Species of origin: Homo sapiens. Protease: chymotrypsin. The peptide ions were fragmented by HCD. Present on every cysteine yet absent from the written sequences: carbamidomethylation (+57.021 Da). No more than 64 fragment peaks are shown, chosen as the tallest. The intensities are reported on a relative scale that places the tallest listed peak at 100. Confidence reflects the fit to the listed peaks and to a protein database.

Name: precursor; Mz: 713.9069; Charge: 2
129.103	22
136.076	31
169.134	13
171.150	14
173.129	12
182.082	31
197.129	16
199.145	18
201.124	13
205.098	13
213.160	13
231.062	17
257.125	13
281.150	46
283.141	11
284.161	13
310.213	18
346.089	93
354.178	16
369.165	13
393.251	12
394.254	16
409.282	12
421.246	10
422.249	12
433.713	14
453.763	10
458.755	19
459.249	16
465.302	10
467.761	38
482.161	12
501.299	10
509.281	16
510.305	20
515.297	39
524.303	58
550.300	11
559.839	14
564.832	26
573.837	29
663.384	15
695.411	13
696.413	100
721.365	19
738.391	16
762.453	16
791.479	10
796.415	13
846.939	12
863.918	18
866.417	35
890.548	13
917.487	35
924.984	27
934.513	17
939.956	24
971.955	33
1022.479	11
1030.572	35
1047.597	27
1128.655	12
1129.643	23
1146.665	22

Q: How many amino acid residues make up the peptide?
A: 13 amino acid residues.

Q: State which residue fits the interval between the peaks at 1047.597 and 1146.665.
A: The step is 99.068; valine (V) has residue mass 99.068 and matches it.

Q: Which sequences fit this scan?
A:
* QQKPGQAPVLVVY, probability 99%

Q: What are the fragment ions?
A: b10^2 = 524.303; y2 = 281.150; b10-18^2 = 515.297; b9^2 = 467.761; b10-17 = 1030.572; b9-17 = 917.487; y1 = 182.082; immonium Y = 136.076; b11^2 = 573.837; b10 = 1047.597; b11-18^2 = 564.832; b11-17 = 1129.643; b11 = 1146.665; b9-18^2 = 458.755; b7-17 = 721.365; internal PVL = 310.213; b9 = 934.513; internal PGQA = 354.178; b7 = 738.391; b9-17^2 = 459.249; b2 = 257.125; internal PVLV = 409.282; b11-18 = 1128.655; internal PGQ = 283.141; internal PGQAPV = 550.300

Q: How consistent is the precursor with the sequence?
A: The expected m/z is 713.9063, making the error +0.9 ppm.

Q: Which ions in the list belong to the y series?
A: y1 and y2.

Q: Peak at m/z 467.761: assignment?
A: m/z 467.761, ion b9^2, the first 9 residues (QQKPGQAPV), charge 2+.

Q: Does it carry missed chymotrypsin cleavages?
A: 1, on the C-terminal side of L10.